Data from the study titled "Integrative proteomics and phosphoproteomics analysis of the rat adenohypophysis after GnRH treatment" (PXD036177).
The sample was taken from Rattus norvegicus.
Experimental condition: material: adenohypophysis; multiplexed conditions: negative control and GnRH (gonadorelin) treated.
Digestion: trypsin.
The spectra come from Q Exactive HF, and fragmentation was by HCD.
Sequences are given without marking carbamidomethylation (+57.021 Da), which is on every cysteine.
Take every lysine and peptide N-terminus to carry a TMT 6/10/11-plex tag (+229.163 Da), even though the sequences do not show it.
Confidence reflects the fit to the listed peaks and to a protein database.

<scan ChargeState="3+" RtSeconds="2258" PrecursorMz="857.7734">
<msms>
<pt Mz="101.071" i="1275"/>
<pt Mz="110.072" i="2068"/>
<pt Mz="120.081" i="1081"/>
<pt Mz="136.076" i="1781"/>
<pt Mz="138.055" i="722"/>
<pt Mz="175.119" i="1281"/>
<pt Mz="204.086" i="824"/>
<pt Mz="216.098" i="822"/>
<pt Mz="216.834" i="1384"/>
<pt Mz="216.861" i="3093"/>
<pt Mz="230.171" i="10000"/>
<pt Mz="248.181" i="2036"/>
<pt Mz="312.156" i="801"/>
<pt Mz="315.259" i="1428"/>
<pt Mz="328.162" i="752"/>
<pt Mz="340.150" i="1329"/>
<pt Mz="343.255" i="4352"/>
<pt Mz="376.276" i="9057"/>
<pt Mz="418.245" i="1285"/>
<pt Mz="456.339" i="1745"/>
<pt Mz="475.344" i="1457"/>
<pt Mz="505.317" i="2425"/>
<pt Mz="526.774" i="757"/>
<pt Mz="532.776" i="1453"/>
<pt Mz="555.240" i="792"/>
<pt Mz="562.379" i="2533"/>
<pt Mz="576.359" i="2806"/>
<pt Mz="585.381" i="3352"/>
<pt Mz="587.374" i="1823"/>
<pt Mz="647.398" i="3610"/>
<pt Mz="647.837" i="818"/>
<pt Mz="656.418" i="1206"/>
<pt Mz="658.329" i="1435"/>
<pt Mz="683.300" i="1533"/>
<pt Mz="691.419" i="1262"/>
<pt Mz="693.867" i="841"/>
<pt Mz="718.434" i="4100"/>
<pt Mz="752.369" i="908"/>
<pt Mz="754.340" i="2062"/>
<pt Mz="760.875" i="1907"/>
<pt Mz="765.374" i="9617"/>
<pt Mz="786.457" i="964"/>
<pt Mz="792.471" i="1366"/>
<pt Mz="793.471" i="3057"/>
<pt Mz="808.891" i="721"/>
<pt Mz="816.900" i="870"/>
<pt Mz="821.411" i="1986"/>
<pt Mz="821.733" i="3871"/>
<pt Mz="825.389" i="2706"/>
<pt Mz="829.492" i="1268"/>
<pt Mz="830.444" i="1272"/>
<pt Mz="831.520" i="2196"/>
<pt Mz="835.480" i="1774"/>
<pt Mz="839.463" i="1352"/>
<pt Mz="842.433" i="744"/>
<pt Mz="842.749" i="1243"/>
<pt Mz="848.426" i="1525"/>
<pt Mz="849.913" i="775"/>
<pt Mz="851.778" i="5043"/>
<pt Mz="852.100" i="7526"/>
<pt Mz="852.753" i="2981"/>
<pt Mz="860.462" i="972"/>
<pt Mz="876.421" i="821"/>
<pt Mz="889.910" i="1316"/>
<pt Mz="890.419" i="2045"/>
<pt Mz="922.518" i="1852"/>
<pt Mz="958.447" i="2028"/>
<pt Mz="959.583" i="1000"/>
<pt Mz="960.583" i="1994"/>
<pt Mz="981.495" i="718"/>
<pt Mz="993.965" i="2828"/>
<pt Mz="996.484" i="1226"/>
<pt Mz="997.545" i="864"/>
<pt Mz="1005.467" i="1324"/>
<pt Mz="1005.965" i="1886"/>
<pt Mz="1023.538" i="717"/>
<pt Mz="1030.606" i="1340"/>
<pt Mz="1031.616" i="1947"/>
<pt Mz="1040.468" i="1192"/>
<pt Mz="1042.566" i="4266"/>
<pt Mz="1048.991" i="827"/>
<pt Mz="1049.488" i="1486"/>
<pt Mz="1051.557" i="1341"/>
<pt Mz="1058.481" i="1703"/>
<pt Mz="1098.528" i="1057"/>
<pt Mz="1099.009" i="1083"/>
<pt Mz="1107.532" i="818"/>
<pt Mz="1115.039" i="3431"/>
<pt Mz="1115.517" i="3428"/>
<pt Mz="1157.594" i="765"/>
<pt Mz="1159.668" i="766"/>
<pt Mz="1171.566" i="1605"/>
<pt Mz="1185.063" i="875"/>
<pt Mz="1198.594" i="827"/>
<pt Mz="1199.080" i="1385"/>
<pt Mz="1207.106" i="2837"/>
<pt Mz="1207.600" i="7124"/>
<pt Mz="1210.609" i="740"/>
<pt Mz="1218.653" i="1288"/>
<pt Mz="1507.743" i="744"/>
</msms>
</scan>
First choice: unassigned
Measured neutral mass: 2570.298 Da